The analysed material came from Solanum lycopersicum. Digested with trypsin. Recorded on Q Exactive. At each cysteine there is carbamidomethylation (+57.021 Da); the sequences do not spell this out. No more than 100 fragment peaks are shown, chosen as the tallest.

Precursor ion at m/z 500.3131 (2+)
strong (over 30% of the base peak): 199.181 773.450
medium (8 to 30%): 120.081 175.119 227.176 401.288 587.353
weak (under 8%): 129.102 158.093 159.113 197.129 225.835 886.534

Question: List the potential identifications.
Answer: IISVADLIR - 0.99

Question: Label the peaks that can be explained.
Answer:
* 175.119 = y1
* 401.288 = y3
* 587.353 = y5
* 773.450 = y7
* 886.534 = y8
* 227.176 = b2
* 158.093 = y1-NH3
* 199.181 = a2

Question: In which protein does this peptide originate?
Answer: GTP cyclohydrolase II (ribA, A0A3Q7ERA7), residues 316 to 324.

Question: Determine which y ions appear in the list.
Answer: y1, y3, y5, y7 and y8.

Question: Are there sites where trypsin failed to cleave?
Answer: Missed cleavages: none.